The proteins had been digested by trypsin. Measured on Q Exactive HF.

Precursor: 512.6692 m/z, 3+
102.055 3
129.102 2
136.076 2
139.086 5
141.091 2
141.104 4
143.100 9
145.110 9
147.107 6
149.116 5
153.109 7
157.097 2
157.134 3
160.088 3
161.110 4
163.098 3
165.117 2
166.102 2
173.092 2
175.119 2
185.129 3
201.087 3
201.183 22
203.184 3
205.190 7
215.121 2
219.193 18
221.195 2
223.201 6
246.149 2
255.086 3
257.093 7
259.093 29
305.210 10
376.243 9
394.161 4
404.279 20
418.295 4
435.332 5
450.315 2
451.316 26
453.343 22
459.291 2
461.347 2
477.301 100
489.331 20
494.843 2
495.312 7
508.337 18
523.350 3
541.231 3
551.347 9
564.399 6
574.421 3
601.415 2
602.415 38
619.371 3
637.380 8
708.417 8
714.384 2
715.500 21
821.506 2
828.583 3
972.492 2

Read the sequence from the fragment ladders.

A precursor at m/z 512.6692 with charge 3+ means a neutral mass of 1534.986 Da.

The y series is read from the C-terminus and starts from water plus a proton (19.018):
y1 451.316: +432.298 = K(+304.21)
y2 508.337: +57.021 = G
y3 637.380: +129.043 = E
y4 708.417: +71.037 = A
y5 821.506: +113.089 = L/I
Final y -> MH+: 714.49 = an unassigned stretch

Stepping through the b ions from the N-terminus, beginning from a proton (1.007):
b2 489.331: +488.324 = possibly A + L/I, after taking off the terminal +304.21 (order not shown)
b3 602.415: +113.084 = L/I
b4 715.500: +113.085 = L/I
b5 828.583: +113.083 = L/I

From these steps alone: [488.324]LLLAEGK(+304.21). L is written for L/I.

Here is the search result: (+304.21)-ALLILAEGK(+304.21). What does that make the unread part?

488.324 Da is (+304.21)-AL, whose residues add up to 488.327.
Its calculated mass is 1534.991 Da, and the precursor gives 1534.986.

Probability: 99%
Labelled peaks: 602.415 = b3 | 451.316 = y1 | 453.343 = int(LLIL) | 715.500 = b4 | 489.331 = b2 | 508.337 = y2 | 305.210 = cleaved tag | 708.417 = y4 | 637.380 = y3 | 574.421 = a3 | 102.055 = Imm-E | 828.583 = b5 | 619.371 = y3-H2O | 821.506 = y5